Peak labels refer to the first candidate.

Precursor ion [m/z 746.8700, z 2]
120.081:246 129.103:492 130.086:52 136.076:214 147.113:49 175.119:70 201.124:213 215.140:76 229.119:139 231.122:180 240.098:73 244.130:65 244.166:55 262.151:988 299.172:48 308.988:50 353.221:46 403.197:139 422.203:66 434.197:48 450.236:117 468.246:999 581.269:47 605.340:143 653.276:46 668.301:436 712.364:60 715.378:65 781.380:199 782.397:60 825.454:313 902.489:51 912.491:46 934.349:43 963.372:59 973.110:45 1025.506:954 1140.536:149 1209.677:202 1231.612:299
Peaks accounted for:
175.119	y1
262.151	y2
434.197	y4
581.269	y5
668.301	y6
781.380	y7
1025.506	y9
1140.536	y10
353.221	b3
468.246	b4
712.364	b6
825.454	b7
912.491	b8
1231.612	b11
450.236	b4-H2O
201.124	int. LS
244.130	int. KD
120.081	F immonium
Top candidate: (-17.03)-QLKDPFLSFGDSR
Certainty: very likely, 90%
Mods: cyclisation to pyroglutamate on the N-terminus; Elemental formula: C68H101N17O21; Calculated mass: 1491.7358 Da; Error: -6.9 ppm; Share of listed intensity explained: 69%; Protein match: BCL11 transcription factor A (BCL11A, Q9H165); Residues: 668-680; Protein's organism: Homo sapiens

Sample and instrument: Species: Homo sapiens. The peptides result from digestion with trypsin. MS2 fragmentation method: HCD.